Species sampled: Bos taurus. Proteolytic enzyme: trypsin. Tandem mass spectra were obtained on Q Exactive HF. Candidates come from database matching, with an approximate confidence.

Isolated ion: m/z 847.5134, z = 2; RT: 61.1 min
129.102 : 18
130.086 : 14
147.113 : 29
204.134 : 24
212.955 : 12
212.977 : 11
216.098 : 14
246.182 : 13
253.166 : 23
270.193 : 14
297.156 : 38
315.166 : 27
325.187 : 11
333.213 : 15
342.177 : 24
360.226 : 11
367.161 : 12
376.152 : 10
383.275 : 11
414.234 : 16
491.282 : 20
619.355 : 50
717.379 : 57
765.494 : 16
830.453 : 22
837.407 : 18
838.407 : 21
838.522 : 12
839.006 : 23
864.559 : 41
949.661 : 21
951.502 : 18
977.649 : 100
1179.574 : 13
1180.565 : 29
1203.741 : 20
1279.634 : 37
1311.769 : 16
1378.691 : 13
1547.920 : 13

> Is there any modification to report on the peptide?
No.

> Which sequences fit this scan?
LRIPATIVLPEGTSVK (prob. 0.99)

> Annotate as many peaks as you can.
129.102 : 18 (y1-H2O)
130.086 : 14 (y1-NH3)
147.113 : 29 (y1)
204.134 : 24 (unassigned)
212.955 : 12 (unassigned)
212.977 : 11 (unassigned)
216.098 : 14 (unassigned)
246.182 : 13 (y2)
253.166 : 23 (b2-NH3)
270.193 : 14 (b2)
297.156 : 38 (unassigned)
315.166 : 27 (unassigned)
325.187 : 11 (unassigned)
333.213 : 15 (y3)
342.177 : 24 (unassigned)
360.226 : 11 (unassigned)
367.161 : 12 (unassigned)
376.152 : 10 (unassigned)
383.275 : 11 (b3)
414.234 : 16 (unassigned)
491.282 : 20 (y5)
619.355 : 50 (unassigned)
717.379 : 57 (y7)
765.494 : 16 (b7)
830.453 : 22 (y8)
837.407 : 18 (unassigned)
838.407 : 21 (unassigned)
838.522 : 12 (precursor-H2O²⁺)
839.006 : 23 (precursor-NH3²⁺)
864.559 : 41 (b8)
949.661 : 21 (unassigned)
951.502 : 18 (unassigned)
977.649 : 100 (b9)
1179.574 : 13 (unassigned)
1180.565 : 29 (unassigned)
1203.741 : 20 (b11)
1279.634 : 37 (unassigned)
1311.769 : 16 (y13)
1378.691 : 13 (unassigned)
1547.920 : 13 (b15)
Apparently also in the isolation window: GASVVVNDLGGDFTGVGK [z=2] - 204.134 = y2 | 216.098 = b3 | 315.166 = b4 | 360.226 = y4 | 414.234 = b5 | 837.407 = y9